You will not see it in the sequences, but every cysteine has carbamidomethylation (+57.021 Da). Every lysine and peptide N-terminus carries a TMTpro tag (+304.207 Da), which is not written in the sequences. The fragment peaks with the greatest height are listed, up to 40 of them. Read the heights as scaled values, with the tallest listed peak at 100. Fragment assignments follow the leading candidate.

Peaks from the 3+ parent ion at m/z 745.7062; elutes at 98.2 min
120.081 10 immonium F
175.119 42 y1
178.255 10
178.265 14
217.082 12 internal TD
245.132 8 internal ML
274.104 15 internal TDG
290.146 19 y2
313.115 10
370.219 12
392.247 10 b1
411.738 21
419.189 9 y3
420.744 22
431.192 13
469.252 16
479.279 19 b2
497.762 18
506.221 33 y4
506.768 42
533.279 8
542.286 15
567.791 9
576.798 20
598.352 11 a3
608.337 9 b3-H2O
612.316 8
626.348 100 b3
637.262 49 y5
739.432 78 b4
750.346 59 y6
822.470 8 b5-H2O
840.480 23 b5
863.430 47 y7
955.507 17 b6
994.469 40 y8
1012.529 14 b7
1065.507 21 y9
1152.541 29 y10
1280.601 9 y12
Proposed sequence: SSFLTDGASAMLIMSEDR - 99%
Modified residues: only the fixed ones
Error: +3.8 ppm
Bond coverage: 17 of 17
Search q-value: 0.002
Source protein: Trifunctional enzyme subunit beta, mitochondrial (Hadhb, Q99JY0)
Position in protein: 309-326
Observed mass: 2234.097 Da
Cleavage: one end was not made by the enzyme

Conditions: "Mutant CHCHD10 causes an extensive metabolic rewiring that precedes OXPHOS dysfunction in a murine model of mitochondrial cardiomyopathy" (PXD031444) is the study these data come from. The sample was prepared from Mus musculus. Experimental condition: material: heart. enzyme=trypsin. For these measurements the instrument was Orbitrap Fusion Lumos and fragmentation was done by HCD.